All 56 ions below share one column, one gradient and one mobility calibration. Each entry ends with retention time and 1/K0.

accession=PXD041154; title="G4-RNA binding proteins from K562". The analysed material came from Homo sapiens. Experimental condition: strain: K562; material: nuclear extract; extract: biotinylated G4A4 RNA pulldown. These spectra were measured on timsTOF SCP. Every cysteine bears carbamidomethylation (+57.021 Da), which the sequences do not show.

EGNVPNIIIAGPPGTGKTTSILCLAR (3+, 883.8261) RT 34.5 min; 1/K0 = 0.974
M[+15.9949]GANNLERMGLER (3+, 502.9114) RT 19.0 min; 1/K0 = 0.784
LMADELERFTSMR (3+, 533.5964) RT 32.5 min; 1/K0 = 0.798
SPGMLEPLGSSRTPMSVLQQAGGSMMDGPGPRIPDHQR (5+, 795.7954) RT 33.9 min; 1/K0 = 0.966
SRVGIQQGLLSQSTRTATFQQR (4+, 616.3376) RT 21.4 min; 1/K0 = 0.856
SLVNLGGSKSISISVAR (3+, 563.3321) RT 26.0 min; 1/K0 = 0.853
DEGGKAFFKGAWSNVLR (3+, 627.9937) RT 30.7 min; 1/K0 = 0.804
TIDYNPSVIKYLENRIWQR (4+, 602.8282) RT 38.9 min; 1/K0 = 0.830
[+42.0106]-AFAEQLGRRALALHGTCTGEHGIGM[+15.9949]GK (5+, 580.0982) RT 12.7 min; 1/K0 = 0.887
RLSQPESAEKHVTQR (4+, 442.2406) RT 8.3 min; 1/K0 = 0.759
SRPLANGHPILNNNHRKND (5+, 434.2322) RT 7.9 min; 1/K0 = 0.729
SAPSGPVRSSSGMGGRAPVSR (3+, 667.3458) RT 11.2 min; 1/K0 = 0.915
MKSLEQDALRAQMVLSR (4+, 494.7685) RT 27.1 min; 1/K0 = 0.833
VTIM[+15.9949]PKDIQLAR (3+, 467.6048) RT 20.6 min; 1/K0 = 0.783
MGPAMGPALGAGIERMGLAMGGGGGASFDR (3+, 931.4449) RT 39.7 min; 1/K0 = 1.006
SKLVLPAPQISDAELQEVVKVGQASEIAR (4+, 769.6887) RT 37.4 min; 1/K0 = 0.996
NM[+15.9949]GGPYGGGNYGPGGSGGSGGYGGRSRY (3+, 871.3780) RT 16.8 min; 1/K0 = 0.907
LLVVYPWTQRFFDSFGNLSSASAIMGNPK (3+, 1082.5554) RT 42.7 min; 1/K0 = 1.170
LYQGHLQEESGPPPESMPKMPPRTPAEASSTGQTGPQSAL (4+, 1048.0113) RT 23.2 min; 1/K0 = 0.985
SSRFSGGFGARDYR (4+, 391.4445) RT 15.3 min; 1/K0 = 0.735
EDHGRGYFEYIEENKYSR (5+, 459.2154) RT 22.1 min; 1/K0 = 0.773
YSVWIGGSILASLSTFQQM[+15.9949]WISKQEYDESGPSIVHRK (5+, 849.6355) RT 42.7 min; 1/K0 = 1.015
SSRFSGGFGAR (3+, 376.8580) RT 14.5 min; 1/K0 = 0.703
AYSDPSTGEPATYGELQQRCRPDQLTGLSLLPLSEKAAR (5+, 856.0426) RT 31.2 min; 1/K0 = 1.044
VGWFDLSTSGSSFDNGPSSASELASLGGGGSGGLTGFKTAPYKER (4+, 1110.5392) RT 39.3 min; 1/K0 = 1.200
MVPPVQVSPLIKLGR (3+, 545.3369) RT 30.5 min; 1/K0 = 0.855
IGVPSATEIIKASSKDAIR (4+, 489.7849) RT 27.5 min; 1/K0 = 0.804
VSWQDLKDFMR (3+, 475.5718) RT 36.0 min; 1/K0 = 0.743
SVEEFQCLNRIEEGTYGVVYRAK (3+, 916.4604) RT 32.2 min; 1/K0 = 1.075
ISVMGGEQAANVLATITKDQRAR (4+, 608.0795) RT 33.4 min; 1/K0 = 0.850
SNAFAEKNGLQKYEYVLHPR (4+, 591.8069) RT 23.9 min; 1/K0 = 0.835
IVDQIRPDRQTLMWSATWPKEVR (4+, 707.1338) RT 28.9 min; 1/K0 = 0.924
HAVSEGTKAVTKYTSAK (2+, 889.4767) RT 11.2 min; 1/K0 = 1.078
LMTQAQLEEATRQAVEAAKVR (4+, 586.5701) RT 31.4 min; 1/K0 = 0.835
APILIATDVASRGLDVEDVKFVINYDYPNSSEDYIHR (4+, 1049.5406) RT 40.1 min; 1/K0 = 1.125
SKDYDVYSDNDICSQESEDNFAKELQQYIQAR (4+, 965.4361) RT 39.2 min; 1/K0 = 1.010
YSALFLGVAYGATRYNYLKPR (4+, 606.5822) RT 34.5 min; 1/K0 = 0.884
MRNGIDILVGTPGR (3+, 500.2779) RT 25.5 min; 1/K0 = 0.755
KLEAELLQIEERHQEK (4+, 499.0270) RT 21.4 min; 1/K0 = 0.739
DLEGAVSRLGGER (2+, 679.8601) RT 24.3 min; 1/K0 = 0.978
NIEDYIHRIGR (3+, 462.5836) RT 25.6 min; 1/K0 = 0.732
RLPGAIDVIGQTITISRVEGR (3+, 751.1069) RT 33.1 min; 1/K0 = 0.981
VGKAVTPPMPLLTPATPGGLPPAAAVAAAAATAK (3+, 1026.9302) RT 39.2 min; 1/K0 = 1.127
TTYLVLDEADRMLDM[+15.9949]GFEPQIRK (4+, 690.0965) RT 39.6 min; 1/K0 = 0.902
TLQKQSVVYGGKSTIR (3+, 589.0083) RT 12.8 min; 1/K0 = 0.864
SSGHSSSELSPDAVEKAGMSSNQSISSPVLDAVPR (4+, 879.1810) RT 27.8 min; 1/K0 = 0.958
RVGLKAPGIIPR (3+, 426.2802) RT 17.4 min; 1/K0 = 0.772
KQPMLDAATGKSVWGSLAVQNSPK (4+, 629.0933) RT 27.1 min; 1/K0 = 0.917
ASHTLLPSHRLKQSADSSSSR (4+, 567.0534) RT 9.7 min; 1/K0 = 0.815
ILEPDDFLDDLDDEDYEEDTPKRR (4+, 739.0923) RT 35.3 min; 1/K0 = 0.875
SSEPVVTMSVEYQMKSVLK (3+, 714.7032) RT 32.8 min; 1/K0 = 0.929
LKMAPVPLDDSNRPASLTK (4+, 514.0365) RT 20.3 min; 1/K0 = 0.813
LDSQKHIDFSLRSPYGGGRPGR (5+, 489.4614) RT 18.9 min; 1/K0 = 0.830
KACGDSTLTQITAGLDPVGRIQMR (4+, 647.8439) RT 32.0 min; 1/K0 = 0.898
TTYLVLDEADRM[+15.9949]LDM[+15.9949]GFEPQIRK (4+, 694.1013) RT 32.1 min; 1/K0 = 0.891
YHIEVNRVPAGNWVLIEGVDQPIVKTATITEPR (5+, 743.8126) RT 33.9 min; 1/K0 = 0.977